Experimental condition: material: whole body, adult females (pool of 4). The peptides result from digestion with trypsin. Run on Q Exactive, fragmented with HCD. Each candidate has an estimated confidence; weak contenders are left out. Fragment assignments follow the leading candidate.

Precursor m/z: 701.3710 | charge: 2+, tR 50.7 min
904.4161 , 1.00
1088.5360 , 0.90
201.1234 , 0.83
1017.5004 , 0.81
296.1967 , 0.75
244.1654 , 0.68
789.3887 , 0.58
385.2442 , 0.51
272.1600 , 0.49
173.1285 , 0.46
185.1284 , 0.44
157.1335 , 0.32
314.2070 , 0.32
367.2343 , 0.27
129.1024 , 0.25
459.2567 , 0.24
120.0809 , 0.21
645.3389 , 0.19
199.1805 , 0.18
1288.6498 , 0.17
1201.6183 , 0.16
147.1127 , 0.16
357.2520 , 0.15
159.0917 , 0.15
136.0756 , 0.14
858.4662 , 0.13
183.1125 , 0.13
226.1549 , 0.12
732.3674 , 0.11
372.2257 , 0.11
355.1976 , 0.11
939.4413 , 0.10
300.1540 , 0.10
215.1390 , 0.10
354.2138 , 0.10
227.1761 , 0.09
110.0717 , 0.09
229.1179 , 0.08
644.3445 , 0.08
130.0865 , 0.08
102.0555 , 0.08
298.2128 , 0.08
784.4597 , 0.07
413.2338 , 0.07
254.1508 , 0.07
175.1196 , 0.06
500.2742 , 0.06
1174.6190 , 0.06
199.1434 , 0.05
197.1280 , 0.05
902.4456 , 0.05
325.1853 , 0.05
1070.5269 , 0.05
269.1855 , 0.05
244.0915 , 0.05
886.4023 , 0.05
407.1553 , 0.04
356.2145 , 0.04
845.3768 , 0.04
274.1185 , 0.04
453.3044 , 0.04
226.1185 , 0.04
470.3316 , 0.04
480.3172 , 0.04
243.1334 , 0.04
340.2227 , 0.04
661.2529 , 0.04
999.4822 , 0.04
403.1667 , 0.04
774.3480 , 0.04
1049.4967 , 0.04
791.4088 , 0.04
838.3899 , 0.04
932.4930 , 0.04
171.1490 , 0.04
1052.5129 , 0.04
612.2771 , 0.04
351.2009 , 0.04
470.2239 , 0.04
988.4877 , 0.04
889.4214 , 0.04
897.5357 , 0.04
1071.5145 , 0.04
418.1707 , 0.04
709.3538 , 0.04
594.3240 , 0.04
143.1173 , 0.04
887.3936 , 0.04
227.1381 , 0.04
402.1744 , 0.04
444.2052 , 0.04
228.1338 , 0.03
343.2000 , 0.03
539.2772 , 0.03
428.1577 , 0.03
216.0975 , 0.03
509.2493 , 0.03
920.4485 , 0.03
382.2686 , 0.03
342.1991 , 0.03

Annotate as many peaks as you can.
147.1127: y1 +K, 244.1654: y2 +P, 372.2257: y3 +Q, 459.2567: y4 +S, 645.3389: y5 +W, 732.3674: y6 +S, 789.3887: y7 +G, 904.4161: y8 +D, 1017.5004: y9 +L, 509.2493: y9^2, 1088.5360: y10 +A, 1201.6183: y11 +I, 1288.6498: y12 +S, 201.1234: b2 +IS, 314.2070: b3 +I, 385.2442: b4 +A, 129.1024: y1-18, 130.0865: y1-17, 226.1549: y2-18, 227.1381: y2-17, 354.2138: y3-18, 355.1976: y3-17, 886.4023: y8-18, 887.3936: y8-17, 999.4822: y9-18, 1070.5269: y10-18, 1071.5145: y10-17, 183.1125: b2-18, 296.1967: b3-18, 367.2343: b4-18, 480.3172: b5-18, 173.1285: a2, 357.2520: a4, 157.1335: int. IA-28, 185.1284: int. IA, 216.0975: int. SQ, 226.1185: int. QP, 229.1179: int. LD, 254.1508: int. SIA-18, 272.1600: int. SIA, 274.1185: int. SW, 298.2128: int. IAL, 300.1540: int. ALD, 402.1744: int. WSQ, 418.1707: int. GSWS, 159.0917: W immonium

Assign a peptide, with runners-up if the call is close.
ISIALDGSWSQPK (confidence 0.99)

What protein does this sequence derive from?
Myrosinase 1-like (PSYICH_LOCUS5521, A0A9P0CJT8), residues 241 to 253.

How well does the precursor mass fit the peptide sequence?
Calculated m/z 701.3723 implies an error of -1.8 ppm.